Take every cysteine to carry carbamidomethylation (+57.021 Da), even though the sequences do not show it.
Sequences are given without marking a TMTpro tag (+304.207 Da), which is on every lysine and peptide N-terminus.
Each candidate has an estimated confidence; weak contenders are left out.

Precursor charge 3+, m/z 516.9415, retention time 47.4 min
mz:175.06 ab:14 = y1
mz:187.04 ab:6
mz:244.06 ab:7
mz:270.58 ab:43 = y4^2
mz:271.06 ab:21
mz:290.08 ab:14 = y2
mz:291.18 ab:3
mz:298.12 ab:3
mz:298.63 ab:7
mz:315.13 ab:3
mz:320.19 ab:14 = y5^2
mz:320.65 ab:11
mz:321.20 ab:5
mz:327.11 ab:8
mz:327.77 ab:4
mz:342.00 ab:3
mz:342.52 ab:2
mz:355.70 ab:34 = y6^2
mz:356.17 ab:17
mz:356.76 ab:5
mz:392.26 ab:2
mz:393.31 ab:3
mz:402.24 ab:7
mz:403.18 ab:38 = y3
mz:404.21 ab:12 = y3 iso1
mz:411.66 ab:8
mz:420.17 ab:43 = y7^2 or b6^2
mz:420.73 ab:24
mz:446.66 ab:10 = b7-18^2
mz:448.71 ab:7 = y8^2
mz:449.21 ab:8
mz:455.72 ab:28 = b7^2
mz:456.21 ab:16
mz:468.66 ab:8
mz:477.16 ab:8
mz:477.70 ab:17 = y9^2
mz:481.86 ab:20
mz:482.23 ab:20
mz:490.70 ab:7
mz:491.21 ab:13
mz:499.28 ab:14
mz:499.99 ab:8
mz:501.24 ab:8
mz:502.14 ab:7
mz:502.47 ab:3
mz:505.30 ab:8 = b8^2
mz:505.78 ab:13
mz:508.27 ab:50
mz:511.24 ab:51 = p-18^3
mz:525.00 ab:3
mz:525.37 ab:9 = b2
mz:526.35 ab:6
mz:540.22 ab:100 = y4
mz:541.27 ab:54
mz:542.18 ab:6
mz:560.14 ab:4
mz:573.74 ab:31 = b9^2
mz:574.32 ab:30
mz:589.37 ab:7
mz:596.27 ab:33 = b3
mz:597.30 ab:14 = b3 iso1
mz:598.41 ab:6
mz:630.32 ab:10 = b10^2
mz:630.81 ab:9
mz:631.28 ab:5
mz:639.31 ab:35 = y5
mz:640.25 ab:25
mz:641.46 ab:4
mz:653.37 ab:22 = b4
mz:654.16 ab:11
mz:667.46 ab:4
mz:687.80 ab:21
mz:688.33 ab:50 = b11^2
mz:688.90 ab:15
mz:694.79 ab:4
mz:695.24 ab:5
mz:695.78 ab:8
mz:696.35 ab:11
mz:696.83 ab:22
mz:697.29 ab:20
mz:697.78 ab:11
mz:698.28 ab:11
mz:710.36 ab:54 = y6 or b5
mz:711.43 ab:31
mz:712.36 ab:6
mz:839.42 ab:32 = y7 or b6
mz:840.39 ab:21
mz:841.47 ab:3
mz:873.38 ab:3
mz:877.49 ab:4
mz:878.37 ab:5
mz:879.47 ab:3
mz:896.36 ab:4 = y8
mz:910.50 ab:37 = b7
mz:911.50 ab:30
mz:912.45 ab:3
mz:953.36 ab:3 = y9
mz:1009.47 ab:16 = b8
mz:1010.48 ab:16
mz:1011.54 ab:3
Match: YGAGGEAVHIDR, probability 0.99
Elemental formula: C61[13C]7H106N18[15N]2O21
Theoretical neutral mass: 1547.8017 Da
Cleavages seen: 9 of 11
Protein: L-2-hydroxyglutarate oxidase (KY5_3857, A0A291QBP2)
Residues: 170-181
Precursor neutral mass: 1547.803 Da
Stretches of unproven order: Y1-G2, G5-E6

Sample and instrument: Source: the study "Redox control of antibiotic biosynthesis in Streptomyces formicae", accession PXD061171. The sample originates from Streptomyces formicae. The sample: material: whole-cell biomass; medium: SFM agar; time: 5 days growth. The proteins were cleaved with trypsin. MS/MS on Orbitrap Eclipse, fragmentation by CID. Fragment m/z values are accurate only to about 0.5.